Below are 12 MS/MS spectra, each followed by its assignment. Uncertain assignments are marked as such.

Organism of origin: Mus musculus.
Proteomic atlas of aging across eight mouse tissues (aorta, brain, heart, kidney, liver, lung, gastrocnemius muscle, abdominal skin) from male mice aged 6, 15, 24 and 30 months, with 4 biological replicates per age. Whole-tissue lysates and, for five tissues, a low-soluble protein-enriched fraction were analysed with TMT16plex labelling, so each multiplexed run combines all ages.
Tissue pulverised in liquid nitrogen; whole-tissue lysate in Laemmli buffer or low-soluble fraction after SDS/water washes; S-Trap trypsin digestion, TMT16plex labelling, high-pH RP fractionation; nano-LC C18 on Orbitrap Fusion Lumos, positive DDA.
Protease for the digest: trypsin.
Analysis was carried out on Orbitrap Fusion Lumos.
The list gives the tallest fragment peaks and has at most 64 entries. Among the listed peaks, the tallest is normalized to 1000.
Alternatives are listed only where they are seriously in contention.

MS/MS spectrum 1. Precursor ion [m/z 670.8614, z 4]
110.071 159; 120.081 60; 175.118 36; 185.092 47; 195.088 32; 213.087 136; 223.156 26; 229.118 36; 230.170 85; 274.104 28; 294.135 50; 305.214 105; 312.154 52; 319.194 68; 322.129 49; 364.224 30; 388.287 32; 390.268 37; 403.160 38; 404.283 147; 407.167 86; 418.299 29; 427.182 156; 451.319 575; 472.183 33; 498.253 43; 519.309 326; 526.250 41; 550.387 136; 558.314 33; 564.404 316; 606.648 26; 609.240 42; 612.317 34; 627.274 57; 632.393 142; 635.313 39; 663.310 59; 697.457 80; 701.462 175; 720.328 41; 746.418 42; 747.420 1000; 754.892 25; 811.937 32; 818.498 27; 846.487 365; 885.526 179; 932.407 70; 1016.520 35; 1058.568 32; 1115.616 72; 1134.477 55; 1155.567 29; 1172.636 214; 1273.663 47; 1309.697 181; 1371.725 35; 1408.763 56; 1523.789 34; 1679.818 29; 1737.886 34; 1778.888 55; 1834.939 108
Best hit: [TMTpro]-VDIDVPDVDVHGPDW[Oxidation]HLK[TMTpro] (prob. 45%) / [TMTpro]-VDIDVPDVDVHGP[Oxidation]DWHLK[TMTpro] (prob. 25%)
Observed mass: 2679.416 Da
Annotation (first sequence):
110.071 159 [imm. H]; 120.081 60 [?]; 175.118 36 [?]; 185.092 47 [PD-CO internal]; 195.088 32 [HG internal]; 213.087 136 [PD internal]; 223.156 26 [?]; 229.118 36 [DI internal]; 230.170 85 [?]; 274.104 28 [?]; 294.135 50 [?]; 305.214 105 [cleaved tag]; 312.154 52 [DVP internal]; 319.194 68 [?]; 322.129 49 [?]; 364.224 30 [?]; 388.287 32 [?]; 390.268 37 [?]; 403.160 38 [?]; 404.283 147 [b1]; 407.167 86 [HGPD internal]; 418.299 29 [?]; 427.182 156 [DVPD internal]; 451.319 575 [y1]; 472.183 33 [GPDW[Oxidation] internal]; 498.253 43 [?]; 519.309 326 [b2]; 526.250 41 [PDVDV internal]; 550.387 136 [?]; 558.314 33 [y6++]; 564.404 316 [y2]; 606.648 26 [?]; 609.240 42 [?]; 612.317 34 [y13+++]; 627.274 57 [?]; 632.393 142 [b3]; 635.313 39 [?]; 663.310 59 [PDVDVH internal]; 697.457 80 [?]; 701.462 175 [y3]; 720.328 41 [?]; 746.418 42 [?]; 747.420 1000 [b4]; 754.892 25 [b11++]; 811.937 32 [y11++]; 818.498 27 [a5]; 846.487 365 [b5]; 885.526 179 [y4-H2O]; 932.407 70 [?]; 1016.520 35 [?]; 1058.568 32 [b7]; 1115.616 72 [y6]; 1134.477 55 [?]; 1155.567 29 [?]; 1172.636 214 [y7]; 1273.663 47 [?]; 1309.697 181 [y8]; 1371.725 35 [b10]; 1408.763 56 [y9]; 1523.789 34 [y10]; 1679.818 29 [?]; 1737.886 34 [y12]; 1778.888 55 [?]; 1834.939 108 [y13]

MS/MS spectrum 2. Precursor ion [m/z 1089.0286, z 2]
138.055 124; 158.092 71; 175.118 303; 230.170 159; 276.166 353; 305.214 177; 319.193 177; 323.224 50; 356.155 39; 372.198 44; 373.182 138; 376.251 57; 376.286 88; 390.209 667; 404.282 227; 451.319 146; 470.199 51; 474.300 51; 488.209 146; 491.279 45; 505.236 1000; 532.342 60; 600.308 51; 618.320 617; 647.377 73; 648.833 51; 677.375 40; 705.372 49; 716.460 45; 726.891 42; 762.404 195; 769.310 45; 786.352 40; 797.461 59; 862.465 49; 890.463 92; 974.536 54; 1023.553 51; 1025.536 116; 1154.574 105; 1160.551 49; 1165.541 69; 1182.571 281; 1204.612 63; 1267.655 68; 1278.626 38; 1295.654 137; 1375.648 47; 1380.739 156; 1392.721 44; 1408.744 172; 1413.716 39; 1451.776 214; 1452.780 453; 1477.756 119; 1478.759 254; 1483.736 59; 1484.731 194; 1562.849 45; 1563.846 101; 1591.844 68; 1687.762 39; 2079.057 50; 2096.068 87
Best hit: [+304.2071]-ADRDQYELLC[+45.9877]LDNTR at M+2 (prob. 90%)
Observed mass: 2176.043 Da (M+2 peak)
Annotation:
138.055 124 [?]; 158.092 71 [y1-NH3]; 175.118 303 [y1]; 230.170 159 [?]; 276.166 353 [y2]; 305.214 177 [cleaved tag]; 319.193 177 [?]; 323.224 50 [?]; 356.155 39 [?]; 372.198 44 [y3-H2O]; 373.182 138 [y3-NH3]; 376.251 57 [b1]; 376.286 88 [?]; 390.209 667 [y3]; 404.282 227 [?]; 451.319 146 [?]; 470.199 51 [?]; 474.300 51 [?]; 488.209 146 [y4-NH3]; 491.279 45 [b2]; 505.236 1000 [y4]; 532.342 60 [?]; 600.308 51 [y5-H2O]; 618.320 617 [y5]; 647.377 73 [b3]; 648.833 51 [?]; 677.375 40 [?]; 705.372 49 [?]; 716.460 45 [?]; 726.891 42 [?]; 762.404 195 [b4]; 769.310 45 [?]; 786.352 40 [?]; 797.461 59 [?]; 862.465 49 [a5]; 890.463 92 [b5]; 974.536 54 [?]; 1023.553 51 [?]; 1025.536 116 [?]; 1154.574 105 [a7]; 1160.551 49 [?]; 1165.541 69 [b7-NH3]; 1182.571 281 [b7]; 1204.612 63 [?]; 1267.655 68 [a8]; 1278.626 38 [b8-NH3]; 1295.654 137 [b8]; 1375.648 47 [?]; 1380.739 156 [a9]; 1392.721 44 [?]; 1408.744 172 [b9]; 1413.716 39 [?]; 1451.776 214 [?]; 1452.780 453 [?]; 1477.756 119 [?]; 1478.759 254 [?]; 1483.736 59 [?]; 1484.731 194 [?]; 1562.849 45 [?]; 1563.846 101 [?]; 1591.844 68 [?]; 1687.762 39 [?]; 2079.057 50 [?]; 2096.068 87 [?]

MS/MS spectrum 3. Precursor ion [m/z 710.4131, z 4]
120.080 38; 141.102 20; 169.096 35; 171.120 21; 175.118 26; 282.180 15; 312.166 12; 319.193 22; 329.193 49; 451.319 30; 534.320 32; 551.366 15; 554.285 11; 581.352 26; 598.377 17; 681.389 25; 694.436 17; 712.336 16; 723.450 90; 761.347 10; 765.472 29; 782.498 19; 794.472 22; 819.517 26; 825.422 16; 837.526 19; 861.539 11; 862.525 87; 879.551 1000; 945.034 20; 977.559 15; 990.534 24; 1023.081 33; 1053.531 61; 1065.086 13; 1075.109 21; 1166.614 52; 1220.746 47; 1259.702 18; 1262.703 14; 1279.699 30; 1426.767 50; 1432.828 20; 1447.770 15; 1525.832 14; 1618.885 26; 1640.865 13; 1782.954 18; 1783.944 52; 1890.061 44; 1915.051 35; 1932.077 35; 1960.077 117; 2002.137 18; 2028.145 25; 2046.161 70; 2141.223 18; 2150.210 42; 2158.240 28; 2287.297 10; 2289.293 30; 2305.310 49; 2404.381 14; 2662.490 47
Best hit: no peptide assigned
Observed mass: 2837.623 Da

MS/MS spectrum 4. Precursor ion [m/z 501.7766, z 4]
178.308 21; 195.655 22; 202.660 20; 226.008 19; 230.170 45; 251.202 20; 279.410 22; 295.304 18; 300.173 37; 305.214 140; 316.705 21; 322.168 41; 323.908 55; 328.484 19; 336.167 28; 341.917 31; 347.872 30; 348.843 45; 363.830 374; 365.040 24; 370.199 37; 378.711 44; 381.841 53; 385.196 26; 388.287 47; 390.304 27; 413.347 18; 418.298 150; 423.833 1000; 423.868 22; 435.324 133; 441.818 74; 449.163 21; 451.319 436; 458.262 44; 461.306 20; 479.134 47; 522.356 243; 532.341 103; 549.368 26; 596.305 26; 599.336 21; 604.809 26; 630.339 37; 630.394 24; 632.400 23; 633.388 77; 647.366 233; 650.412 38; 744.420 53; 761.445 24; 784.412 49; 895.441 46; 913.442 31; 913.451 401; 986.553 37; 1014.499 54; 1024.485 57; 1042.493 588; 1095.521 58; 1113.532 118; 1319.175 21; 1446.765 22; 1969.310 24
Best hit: [TMTpro]-LNDLEEALQQAK[TMTpro] plus an aluminium ion in place of three protons (+23.958 Da), site not determined (prob. 90%)
Observed mass: 2003.077 Da
Annotation:
178.308 21 [?]; 195.655 22 [?]; 202.660 20 [?]; 226.008 19 [?]; 230.170 45 [?]; 251.202 20 [?]; 279.410 22 [?]; 295.304 18 [?]; 300.173 37 [?]; 305.214 140 [cleaved tag]; 316.705 21 [?]; 322.168 41 [?]; 323.908 55 [?]; 328.484 19 [?]; 336.167 28 [?]; 341.917 31 [?]; 347.872 30 [?]; 348.843 45 [?]; 363.830 374 [?]; 365.040 24 [?]; 370.199 37 [?]; 378.711 44 [?]; 381.841 53 [?]; 385.196 26 [?]; 388.287 47 [?]; 390.304 27 [a1]; 413.347 18 [?]; 418.298 150 [b1]; 423.833 1000 [?]; 423.868 22 [?]; 435.324 133 [?]; 441.818 74 [?]; 449.163 21 [?]; 451.319 436 [y1]; 458.262 44 [?]; 461.306 20 [?]; 479.134 47 [?]; 522.356 243 [y2]; 532.341 103 [b2]; 549.368 26 [?]; 596.305 26 [?]; 599.336 21 [?]; 604.809 26 [?]; 630.339 37 [?]; 630.394 24 [?]; 632.400 23 [y3-H2O]; 633.388 77 [y3-NH3]; 647.366 233 [?]; 650.412 38 [y3]; 744.420 53 [?]; 761.445 24 [y4-NH3]; 784.412 49 [b4]; 895.441 46 [b5-H2O]; 913.442 31 [?]; 913.451 401 [b5]; 986.553 37 [?]; 1014.499 54 [a6]; 1024.485 57 [b6-H2O]; 1042.493 588 [b6]; 1095.521 58 [b7-H2O]; 1113.532 118 [b7]; 1319.175 21 [?]; 1446.765 22 [?]; 1969.310 24 [?]

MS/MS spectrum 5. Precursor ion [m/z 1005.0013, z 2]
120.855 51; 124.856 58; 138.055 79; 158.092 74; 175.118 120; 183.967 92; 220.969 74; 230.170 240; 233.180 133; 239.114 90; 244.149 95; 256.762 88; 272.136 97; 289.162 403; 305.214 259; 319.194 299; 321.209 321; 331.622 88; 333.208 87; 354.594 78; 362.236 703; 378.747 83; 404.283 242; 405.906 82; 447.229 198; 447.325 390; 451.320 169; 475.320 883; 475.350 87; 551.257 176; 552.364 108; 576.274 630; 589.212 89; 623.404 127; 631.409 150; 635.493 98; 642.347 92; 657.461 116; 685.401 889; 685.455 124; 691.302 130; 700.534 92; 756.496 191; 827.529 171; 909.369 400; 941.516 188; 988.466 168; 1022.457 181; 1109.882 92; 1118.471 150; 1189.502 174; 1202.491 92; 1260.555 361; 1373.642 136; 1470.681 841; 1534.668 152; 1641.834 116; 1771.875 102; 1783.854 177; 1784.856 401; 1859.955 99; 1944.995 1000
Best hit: [TMTpro]-GLPLAASM[Oxidation]QEDEQSGR (prob. 99%)
Calculated mass: 2007.9856 Da
Share of listed intensity explained: 39%
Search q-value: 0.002
Observed mass: 2007.988 Da
Annotation:
120.855 51 [?]; 124.856 58 [?]; 138.055 79 [?]; 158.092 74 [y1-NH3]; 175.118 120 [y1]; 183.967 92 [?]; 220.969 74 [?]; 230.170 240 [?]; 233.180 133 [?]; 239.114 90 [?]; 244.149 95 [?]; 256.762 88 [?]; 272.136 97 [?]; 289.162 403 [?]; 305.214 259 [cleaved tag]; 319.194 299 [?]; 321.209 321 [?]; 331.622 88 [?]; 333.208 87 [?]; 354.594 78 [?]; 362.236 703 [b1]; 378.747 83 [?]; 404.283 242 [?]; 405.906 82 [?]; 447.229 198 [y4]; 447.325 390 [a2]; 451.320 169 [?]; 475.320 883 [b2]; 475.350 87 [?]; 551.257 176 [?]; 552.364 108 [?]; 576.274 630 [y5]; 589.212 89 [?]; 623.404 127 [?]; 631.409 150 [?]; 635.493 98 [?]; 642.347 92 [?]; 657.461 116 [a4]; 685.401 889 [?]; 685.455 124 [b4]; 691.302 130 [y6]; 700.534 92 [?]; 756.496 191 [b5]; 827.529 171 [b6]; 909.369 400 [?]; 941.516 188 [?]; 988.466 168 [?]; 1022.457 181 [?]; 1109.882 92 [?]; 1118.471 150 [y10-CH4SO]; 1189.502 174 [y11-CH4SO]; 1202.491 92 [?]; 1260.555 361 [?]; 1373.642 136 [?]; 1470.681 841 [y14-CH4SO]; 1534.668 152 [y14]; 1641.834 116 [?]; 1771.875 102 [?]; 1783.854 177 [?]; 1784.856 401 [?]; 1859.955 99 [?]; 1944.995 1000 [?]

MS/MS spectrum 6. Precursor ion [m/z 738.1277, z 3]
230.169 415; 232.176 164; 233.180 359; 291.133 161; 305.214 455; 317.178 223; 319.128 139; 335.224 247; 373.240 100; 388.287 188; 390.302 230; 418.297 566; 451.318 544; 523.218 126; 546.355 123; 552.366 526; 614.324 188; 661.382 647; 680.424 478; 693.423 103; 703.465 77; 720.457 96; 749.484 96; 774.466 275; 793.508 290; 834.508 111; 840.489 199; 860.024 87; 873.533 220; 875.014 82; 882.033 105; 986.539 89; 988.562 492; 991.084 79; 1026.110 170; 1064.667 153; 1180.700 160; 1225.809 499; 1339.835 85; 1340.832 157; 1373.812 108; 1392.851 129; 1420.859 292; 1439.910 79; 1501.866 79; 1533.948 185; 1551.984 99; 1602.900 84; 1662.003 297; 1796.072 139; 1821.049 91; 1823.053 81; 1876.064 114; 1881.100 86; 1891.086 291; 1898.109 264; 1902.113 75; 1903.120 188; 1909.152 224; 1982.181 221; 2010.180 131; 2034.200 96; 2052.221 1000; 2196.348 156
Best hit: [TMTpro]-LQDLVDK[TMTpro]LQ[Deamidated]VK[TMTpro] (prob. 90%)
Calculated mass: 2211.3660 Da
Share of listed intensity explained: 30%
Observed mass: 2211.361 Da
Annotation:
230.169 415 [?]; 232.176 164 [?]; 233.180 359 [?]; 291.133 161 [?]; 305.214 455 [cleaved tag]; 317.178 223 [?]; 319.128 139 [?]; 335.224 247 [?]; 373.240 100 [?]; 388.287 188 [?]; 390.302 230 [a1]; 418.297 566 [b1]; 451.318 544 [y1]; 523.218 126 [?]; 546.355 123 [b2]; 552.366 526 [?]; 614.324 188 [?]; 661.382 647 [b3]; 680.424 478 [?]; 693.423 103 [?]; 703.465 77 [?]; 720.457 96 [?]; 749.484 96 [?]; 774.466 275 [b4]; 793.508 290 [?]; 834.508 111 [?]; 840.489 199 [?]; 860.024 87 [?]; 873.533 220 [b5]; 875.014 82 [?]; 882.033 105 [?]; 986.539 89 [?]; 988.562 492 [b6]; 991.084 79 [?]; 1026.110 170 [?]; 1064.667 153 [?]; 1180.700 160 [?]; 1225.809 499 [?]; 1339.835 85 [y6]; 1340.832 157 [?]; 1373.812 108 [?]; 1392.851 129 [?]; 1420.859 292 [b7]; 1439.910 79 [?]; 1501.866 79 [?]; 1533.948 185 [b8]; 1551.984 99 [y8]; 1602.900 84 [?]; 1662.003 297 [?]; 1796.072 139 [?]; 1821.049 91 [?]; 1823.053 81 [?]; 1876.064 114 [?]; 1881.100 86 [?]; 1891.086 291 [?]; 1898.109 264 [?]; 1902.113 75 [?]; 1903.120 188 [?]; 1909.152 224 [?]; 1982.181 221 [?]; 2010.180 131 [?]; 2034.200 96 [?]; 2052.221 1000 [?]; 2196.348 156 [?]

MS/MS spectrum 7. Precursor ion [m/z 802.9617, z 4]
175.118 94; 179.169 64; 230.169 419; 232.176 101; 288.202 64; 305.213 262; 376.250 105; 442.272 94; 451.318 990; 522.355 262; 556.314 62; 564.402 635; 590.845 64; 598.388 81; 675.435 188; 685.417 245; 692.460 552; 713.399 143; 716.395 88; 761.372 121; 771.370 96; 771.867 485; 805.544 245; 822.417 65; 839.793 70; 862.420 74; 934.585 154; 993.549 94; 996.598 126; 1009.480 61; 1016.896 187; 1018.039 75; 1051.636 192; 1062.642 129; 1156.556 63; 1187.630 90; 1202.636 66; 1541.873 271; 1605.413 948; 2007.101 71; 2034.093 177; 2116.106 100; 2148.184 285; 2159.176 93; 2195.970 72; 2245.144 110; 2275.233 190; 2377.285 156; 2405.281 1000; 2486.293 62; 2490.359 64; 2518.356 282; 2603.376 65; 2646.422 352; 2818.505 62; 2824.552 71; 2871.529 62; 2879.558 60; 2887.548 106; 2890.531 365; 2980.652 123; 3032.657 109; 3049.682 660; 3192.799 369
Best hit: [TMTpro]-AQK[TMTpro]DEEK[TMTpro]M[Dioxidation]EIQEIQLK[TMTpro] (prob. 85%)
Calculated mass: 3207.8167 Da
Share of listed intensity explained: 31%
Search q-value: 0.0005
Observed mass: 3207.818 Da
Annotation:
175.118 94 [?]; 179.169 64 [?]; 230.169 419 [?]; 232.176 101 [?]; 288.202 64 [?]; 305.213 262 [cleaved tag]; 376.250 105 [b1]; 442.272 94 [?]; 451.318 990 [y1]; 522.355 262 [?]; 556.314 62 [?]; 564.402 635 [y2]; 590.845 64 [b5++]; 598.388 81 [?]; 675.435 188 [y3-NH3]; 685.417 245 [?]; 692.460 552 [y3]; 713.399 143 [?]; 716.395 88 [b10+++]; 761.372 121 [?]; 771.370 96 [?]; 771.867 485 [?]; 805.544 245 [y4]; 822.417 65 [?]; 839.793 70 [b13+++]; 862.420 74 [?]; 934.585 154 [y5]; 993.549 94 [?]; 996.598 126 [?]; 1009.480 61 [?]; 1016.896 187 [?]; 1018.039 75 [?]; 1051.636 192 [b4]; 1062.642 129 [y6]; 1156.556 63 [?]; 1187.630 90 [?]; 1202.636 66 [b12++]; 1541.873 271 [?]; 1605.413 948 [?]; 2007.101 71 [?]; 2034.093 177 [b9]; 2116.106 100 [?]; 2148.184 285 [?]; 2159.176 93 [?]; 2195.970 72 [?]; 2245.144 110 [?]; 2275.233 190 [b11]; 2377.285 156 [?]; 2405.281 1000 [?]; 2486.293 62 [?]; 2490.359 64 [?]; 2518.356 282 [?]; 2603.376 65 [?]; 2646.422 352 [?]; 2818.505 62 [?]; 2824.552 71 [?]; 2871.529 62 [?]; 2879.558 60 [?]; 2887.548 106 [?]; 2890.531 365 [?]; 2980.652 123 [?]; 3032.657 109 [?]; 3049.682 660 [?]; 3192.799 369 [?]

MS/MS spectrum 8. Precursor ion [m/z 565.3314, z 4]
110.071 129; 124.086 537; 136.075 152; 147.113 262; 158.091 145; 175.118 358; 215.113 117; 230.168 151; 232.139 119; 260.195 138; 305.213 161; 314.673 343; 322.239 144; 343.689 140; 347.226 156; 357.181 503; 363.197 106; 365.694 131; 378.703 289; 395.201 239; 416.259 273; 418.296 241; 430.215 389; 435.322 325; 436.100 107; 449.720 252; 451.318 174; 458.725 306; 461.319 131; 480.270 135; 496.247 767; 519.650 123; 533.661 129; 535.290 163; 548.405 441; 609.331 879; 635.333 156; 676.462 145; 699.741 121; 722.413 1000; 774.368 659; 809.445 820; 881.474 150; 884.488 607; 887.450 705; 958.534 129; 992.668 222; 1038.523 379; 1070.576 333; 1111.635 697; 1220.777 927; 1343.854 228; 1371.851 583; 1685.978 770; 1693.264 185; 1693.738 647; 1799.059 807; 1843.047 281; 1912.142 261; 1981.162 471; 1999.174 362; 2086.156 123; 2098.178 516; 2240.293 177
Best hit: no peptide assigned
Observed mass: 2257.296 Da

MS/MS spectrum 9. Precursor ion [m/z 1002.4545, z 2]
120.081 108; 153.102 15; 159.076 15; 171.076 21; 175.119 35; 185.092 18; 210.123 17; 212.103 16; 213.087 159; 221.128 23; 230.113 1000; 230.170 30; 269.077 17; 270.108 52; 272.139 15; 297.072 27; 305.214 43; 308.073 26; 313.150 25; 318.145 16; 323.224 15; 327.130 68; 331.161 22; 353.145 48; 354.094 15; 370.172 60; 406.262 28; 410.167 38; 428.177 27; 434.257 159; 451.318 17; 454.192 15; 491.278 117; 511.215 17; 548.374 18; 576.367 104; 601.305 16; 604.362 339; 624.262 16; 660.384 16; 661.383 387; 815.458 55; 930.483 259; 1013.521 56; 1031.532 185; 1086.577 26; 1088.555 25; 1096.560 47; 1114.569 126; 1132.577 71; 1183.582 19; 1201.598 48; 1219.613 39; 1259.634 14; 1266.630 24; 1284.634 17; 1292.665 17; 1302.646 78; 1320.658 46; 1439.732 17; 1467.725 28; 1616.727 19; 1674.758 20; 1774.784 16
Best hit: [+304.2071]-EGLGPGDTTSTFC[+45.9877]GTPN (prob. 90%)
Observed mass: 2002.894 Da
Annotation:
120.081 108 [imm. F]; 153.102 15 [?]; 159.076 15 [GT internal]; 171.076 21 [?]; 175.119 35 [?]; 185.092 18 [?]; 210.123 17 [?]; 212.103 16 [y2-H2O]; 213.087 159 [y2-NH3]; 221.128 23 [?]; 230.113 1000 [y2]; 230.170 30 [?]; 269.077 17 [FC[+45.9877]-CO internal]; 270.108 52 [PGD internal]; 272.139 15 [?]; 297.072 27 [FC[+45.9877] internal]; 305.214 43 [cleaved tag]; 308.073 26 [C[+45.9877]GT internal]; 313.150 25 [y3-H2O]; 318.145 16 [?]; 323.224 15 [?]; 327.130 68 [GPGD internal]; 331.161 22 [y3]; 353.145 48 [?]; 354.094 15 [FC[+45.9877]G internal]; 370.172 60 [y4-H2O]; 406.262 28 [a1]; 410.167 38 [?]; 428.177 27 [?]; 434.257 159 [b1]; 451.318 17 [?]; 454.192 15 [?]; 491.278 117 [b2]; 511.215 17 [?]; 548.374 18 [?]; 576.367 104 [a3]; 601.305 16 [?]; 604.362 339 [b3]; 624.262 16 [?]; 660.384 16 [?]; 661.383 387 [b4]; 815.458 55 [b6]; 930.483 259 [b7]; 1013.521 56 [b8-H2O]; 1031.532 185 [b8]; 1086.577 26 [?]; 1088.555 25 [?]; 1096.560 47 [?]; 1114.569 126 [b9-H2O]; 1132.577 71 [b9]; 1183.582 19 [?]; 1201.598 48 [b10-H2O]; 1219.613 39 [b10]; 1259.634 14 [?]; 1266.630 24 [?]; 1284.634 17 [?]; 1292.665 17 [a11]; 1302.646 78 [b11-H2O]; 1320.658 46 [b11]; 1439.732 17 [a12]; 1467.725 28 [b12]; 1616.727 19 [b13]; 1674.758 20 [?]; 1774.784 16 [b15]

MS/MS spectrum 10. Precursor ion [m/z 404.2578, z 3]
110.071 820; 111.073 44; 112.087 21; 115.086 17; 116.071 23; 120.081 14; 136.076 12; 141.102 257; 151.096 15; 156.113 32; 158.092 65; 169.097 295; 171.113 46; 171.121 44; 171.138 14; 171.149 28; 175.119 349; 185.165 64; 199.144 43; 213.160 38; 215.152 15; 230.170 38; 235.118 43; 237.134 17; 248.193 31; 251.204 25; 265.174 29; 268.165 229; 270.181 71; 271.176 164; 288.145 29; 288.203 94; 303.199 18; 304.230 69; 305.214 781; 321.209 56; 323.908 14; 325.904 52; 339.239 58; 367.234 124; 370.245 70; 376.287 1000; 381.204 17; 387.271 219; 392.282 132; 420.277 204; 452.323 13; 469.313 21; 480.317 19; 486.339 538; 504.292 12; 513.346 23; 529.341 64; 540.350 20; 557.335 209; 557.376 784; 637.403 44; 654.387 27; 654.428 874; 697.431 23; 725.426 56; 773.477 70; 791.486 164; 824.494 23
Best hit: unknown
Observed mass: 1209.752 Da

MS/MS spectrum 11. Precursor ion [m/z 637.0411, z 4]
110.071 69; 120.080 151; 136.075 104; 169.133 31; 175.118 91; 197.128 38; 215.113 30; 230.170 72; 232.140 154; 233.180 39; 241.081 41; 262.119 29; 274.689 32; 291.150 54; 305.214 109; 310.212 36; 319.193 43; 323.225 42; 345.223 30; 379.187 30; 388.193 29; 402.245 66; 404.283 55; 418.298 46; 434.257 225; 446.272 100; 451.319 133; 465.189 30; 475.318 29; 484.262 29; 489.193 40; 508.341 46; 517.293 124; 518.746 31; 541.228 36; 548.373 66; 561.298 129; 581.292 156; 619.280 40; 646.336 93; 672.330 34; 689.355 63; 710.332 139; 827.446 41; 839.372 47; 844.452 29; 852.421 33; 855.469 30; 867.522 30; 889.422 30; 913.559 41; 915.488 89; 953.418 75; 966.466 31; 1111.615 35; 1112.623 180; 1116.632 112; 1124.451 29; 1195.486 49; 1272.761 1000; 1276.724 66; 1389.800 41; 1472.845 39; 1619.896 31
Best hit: no confident match
Observed mass: 2544.135 Da

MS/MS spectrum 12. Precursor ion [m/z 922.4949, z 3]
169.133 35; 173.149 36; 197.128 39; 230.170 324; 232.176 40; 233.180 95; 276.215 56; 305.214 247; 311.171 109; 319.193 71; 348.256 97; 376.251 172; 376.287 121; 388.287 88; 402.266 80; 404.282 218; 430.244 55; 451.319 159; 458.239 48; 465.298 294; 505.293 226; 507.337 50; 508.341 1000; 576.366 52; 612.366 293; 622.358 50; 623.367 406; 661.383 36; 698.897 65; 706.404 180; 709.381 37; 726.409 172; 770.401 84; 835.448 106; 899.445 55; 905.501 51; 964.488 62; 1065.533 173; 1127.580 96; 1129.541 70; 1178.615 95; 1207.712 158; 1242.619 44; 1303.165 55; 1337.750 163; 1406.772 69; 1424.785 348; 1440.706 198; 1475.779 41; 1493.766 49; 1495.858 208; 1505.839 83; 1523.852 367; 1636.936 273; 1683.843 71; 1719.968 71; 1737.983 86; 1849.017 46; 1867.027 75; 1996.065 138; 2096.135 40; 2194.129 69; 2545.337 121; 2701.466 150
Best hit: [TMTpro]-AEVGK[TMTpro]DESVITEEM[Oxidation]N[Deamidated]GK[TMTpro] (prob. 99%)
Calculated mass: 2764.4622 Da
Share of listed intensity explained: 61%
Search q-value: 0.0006
Observed mass: 2764.463 Da
Annotation:
169.133 35 [?]; 173.149 36 [?]; 197.128 39 [?]; 230.170 324 [?]; 232.176 40 [?]; 233.180 95 [?]; 276.215 56 [?]; 305.214 247 [cleaved tag]; 311.171 109 [?]; 319.193 71 [?]; 348.256 97 [a1]; 376.251 172 [b1]; 376.287 121 [?]; 388.287 88 [?]; 402.266 80 [?]; 404.282 218 [?]; 430.244 55 [?]; 451.319 159 [y1]; 458.239 48 [?]; 465.298 294 [?]; 505.293 226 [b2]; 507.337 50 [?]; 508.341 1000 [y2]; 576.366 52 [a3]; 612.366 293 [?]; 622.358 50 [?]; 623.367 406 [y3]; 661.383 36 [b4]; 698.897 65 [?]; 706.404 180 [y4-CH4SO]; 709.381 37 [?]; 726.409 172 [?]; 770.401 84 [y4]; 835.448 106 [y5-CH4SO]; 899.445 55 [y5]; 905.501 51 [?]; 964.488 62 [y6-CH4SO]; 1065.533 173 [y7-CH4SO]; 1127.580 96 [?]; 1129.541 70 [y7]; 1178.615 95 [y8-CH4SO]; 1207.712 158 [?]; 1242.619 44 [y8]; 1303.165 55 [?]; 1337.750 163 [b7]; 1406.772 69 [b8-H2O]; 1424.785 348 [b8]; 1440.706 198 [?]; 1475.779 41 [?]; 1493.766 49 [y11-CH4SO]; 1495.858 208 [a9]; 1505.839 83 [b9-H2O]; 1523.852 367 [b9]; 1636.936 273 [b10]; 1683.843 71 [?]; 1719.968 71 [b11-H2O]; 1737.983 86 [b11]; 1849.017 46 [b12-H2O]; 1867.027 75 [b12]; 1996.065 138 [b13]; 2096.135 40 [?]; 2194.129 69 [b15-CH4SO]; 2545.337 121 [?]; 2701.466 150 [?]